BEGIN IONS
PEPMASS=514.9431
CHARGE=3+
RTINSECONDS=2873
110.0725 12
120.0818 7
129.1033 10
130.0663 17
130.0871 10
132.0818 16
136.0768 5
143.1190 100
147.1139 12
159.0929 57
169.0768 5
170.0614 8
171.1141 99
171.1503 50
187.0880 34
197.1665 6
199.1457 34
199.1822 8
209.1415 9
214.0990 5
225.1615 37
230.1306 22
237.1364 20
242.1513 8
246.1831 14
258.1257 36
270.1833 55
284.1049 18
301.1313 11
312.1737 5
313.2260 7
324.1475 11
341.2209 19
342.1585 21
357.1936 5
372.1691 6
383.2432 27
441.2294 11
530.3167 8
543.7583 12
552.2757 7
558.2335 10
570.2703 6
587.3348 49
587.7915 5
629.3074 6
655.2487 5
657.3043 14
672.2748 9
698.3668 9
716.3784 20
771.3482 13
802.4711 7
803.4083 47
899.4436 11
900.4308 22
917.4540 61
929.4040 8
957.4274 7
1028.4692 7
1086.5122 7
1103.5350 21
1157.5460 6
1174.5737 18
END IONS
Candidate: VAVVAWNSEGFHVK (99%)
Elemental formula: C72H107N19O19 | Calculated mass: 1541.7991 Da | Bonds covered: 12 of 13 | Protein: Protocadherin-20 (PCDH20, Q8N6Y1) | Protein positions: 505-518
Marked peaks: y1 at 147.1139, y2 at 246.1831, y3 at 383.2432, y4 at 530.3167, y5 at 587.3348, y6 at 716.3784, y7 at 803.4083, y8 at 917.4540, y9 at 1103.5350, y9^2+ at 552.2757, y10 at 1174.5737, y10^2+ at 587.7915, b2 at 171.1141, b3 at 270.1833, y1-18 at 129.1033, y1-17 at 130.0871, y6-18 at 698.3668, y8-18 at 899.4436, y8-17 at 900.4308, y9-17 at 1086.5122, y9-17^2+ at 543.7583, y10-17 at 1157.5460, a2 at 143.1190, internal VV-28 at 171.1503, internal VV at 199.1457, internal HV-28 at 209.1415, internal AW-28 at 230.1306, internal HV at 237.1364, internal AW at 258.1257, internal WN at 301.1313, internal AVVA at 341.2209, internal GFH at 342.1585, internal VAW at 357.1936, internal AWN at 372.1691, internal GFHV at 441.2294, immonium H at 110.0725, immonium F at 120.0818, immonium W at 159.0929

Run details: The biological material was derived from Homo sapiens. The method of fragmentation was HCD.